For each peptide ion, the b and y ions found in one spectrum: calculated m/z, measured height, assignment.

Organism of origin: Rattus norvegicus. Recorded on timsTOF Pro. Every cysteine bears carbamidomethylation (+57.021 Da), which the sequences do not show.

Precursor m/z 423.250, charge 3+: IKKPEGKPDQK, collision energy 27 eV
242.186 <29%> b2
244.129 <32%> y4(2+)
390.198 <35%> y3
401.209 <26%> y7(2+)
449.735 <6%> y8(2+)
467.334 <21%> b4
487.251 <100%> y4
497.290 <39%> b9(2+)
513.783 <43%> y9(2+)
577.830 <28%> y10(2+)
615.346 <14%> y5
653.398 <24%> b6
672.367 <38%> y6
781.493 <21%> b7
801.410 <25%> y7
898.463 <30%> y8
1026.558 <8%> y9

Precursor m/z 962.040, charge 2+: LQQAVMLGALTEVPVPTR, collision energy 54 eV
242.150 <38%> b2
370.208 <40%> b3
373.219 <53%> y3
441.246 <23%> b4
472.288 <22%> y4
540.314 <57%> b5
569.341 <100%> y5
668.409 <84%> y6
671.354 <27%> b6
784.439 <14%> b7
797.452 <37%> y7
841.460 <24%> b8
898.499 <41%> y8
912.497 <27%> b9
1011.583 <32%> y9
1025.581 <10%> b10
1082.620 <18%> y10
1139.642 <75%> y11
1252.726 <15%> y12
1255.672 <9%> b12
1383.766 <32%> y13
1482.835 <12%> y14
1553.872 <8%> y15
1681.931 <10%> y16

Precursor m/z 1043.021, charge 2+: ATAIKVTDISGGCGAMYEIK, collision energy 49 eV
357.213 <59%> b4
683.343 <100%> y5
800.451 <80%> b8
811.402 <54%> y7
971.432 <24%> y8
1028.454 <29%> y9
1085.475 <69%> y10
1172.507 <96%> y11
1285.592 <47%> y12
1400.618 <23%> y13
1501.666 <60%> y14
1696.803 <61%> b17

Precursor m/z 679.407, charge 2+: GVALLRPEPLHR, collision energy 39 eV
228.134 <48%> b3
522.315 <61%> y4
610.404 <100%> b6
748.410 <88%> y6
836.499 <60%> b8
1046.636 <26%> b10